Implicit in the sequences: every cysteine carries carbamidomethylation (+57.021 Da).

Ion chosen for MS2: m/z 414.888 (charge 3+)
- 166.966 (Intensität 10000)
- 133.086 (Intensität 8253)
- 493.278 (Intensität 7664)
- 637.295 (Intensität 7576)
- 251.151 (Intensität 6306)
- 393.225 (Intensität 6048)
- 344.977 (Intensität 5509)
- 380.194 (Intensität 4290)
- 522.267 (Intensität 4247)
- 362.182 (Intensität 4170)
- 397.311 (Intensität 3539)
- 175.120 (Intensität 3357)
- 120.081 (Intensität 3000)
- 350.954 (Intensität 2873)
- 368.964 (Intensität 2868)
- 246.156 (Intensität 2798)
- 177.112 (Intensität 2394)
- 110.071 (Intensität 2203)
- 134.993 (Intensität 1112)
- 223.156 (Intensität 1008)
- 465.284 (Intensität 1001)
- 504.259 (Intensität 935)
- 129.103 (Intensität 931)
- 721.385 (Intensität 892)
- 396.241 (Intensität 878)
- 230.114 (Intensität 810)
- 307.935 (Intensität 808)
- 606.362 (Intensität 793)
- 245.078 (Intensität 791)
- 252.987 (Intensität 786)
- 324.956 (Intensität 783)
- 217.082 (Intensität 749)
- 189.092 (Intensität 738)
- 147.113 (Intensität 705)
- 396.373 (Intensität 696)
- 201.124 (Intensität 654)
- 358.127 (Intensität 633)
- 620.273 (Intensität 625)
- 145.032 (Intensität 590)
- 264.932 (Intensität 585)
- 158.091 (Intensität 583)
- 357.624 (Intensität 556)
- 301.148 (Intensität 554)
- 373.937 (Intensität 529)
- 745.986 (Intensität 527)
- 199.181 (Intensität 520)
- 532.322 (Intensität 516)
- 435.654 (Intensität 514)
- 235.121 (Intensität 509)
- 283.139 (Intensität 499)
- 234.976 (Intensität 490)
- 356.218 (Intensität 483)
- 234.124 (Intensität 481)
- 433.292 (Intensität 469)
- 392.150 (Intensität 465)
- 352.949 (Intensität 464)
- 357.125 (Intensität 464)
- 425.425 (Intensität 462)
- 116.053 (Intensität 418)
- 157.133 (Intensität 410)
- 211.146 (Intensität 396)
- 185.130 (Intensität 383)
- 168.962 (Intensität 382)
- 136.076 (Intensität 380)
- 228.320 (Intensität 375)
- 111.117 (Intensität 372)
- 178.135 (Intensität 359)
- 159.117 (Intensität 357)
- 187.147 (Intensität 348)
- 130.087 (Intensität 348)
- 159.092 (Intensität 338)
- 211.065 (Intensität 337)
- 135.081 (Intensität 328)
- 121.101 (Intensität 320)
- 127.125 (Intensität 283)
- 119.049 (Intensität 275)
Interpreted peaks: 175.120 = y1, 246.156 = y2, 393.225 = y3, 522.267 = y4, 637.295 = y5, 251.151 = b2, 380.194 = b3, 493.278 = b4, 606.362 = b5, 721.385 = b6, 158.091 = y1-NH3, 504.259 = y4-H2O, 620.273 = y5-NH3, 362.182 = b3-H2O, 223.156 = a2, 465.284 = a4, 217.082 = internal-DE-CO, 245.078 = internal-DE, 356.218 = internal-LEL, 110.071 = immonium H, 120.081 = immonium F
Proposed peptide: HLELLDEFAR
Confidence in the match: 99%
Mods: none | Formula: C56H87N15O17 | Intensity explained: 50% | Cleavages seen: 8 of 9 | Neutral mass: 1241.642 Da | Stretches of unproven order: H1-L2

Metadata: Organism(s): Homo sapiens. Digestion of the proteins employed trypsin. The peptide ions were fragmented by HCD.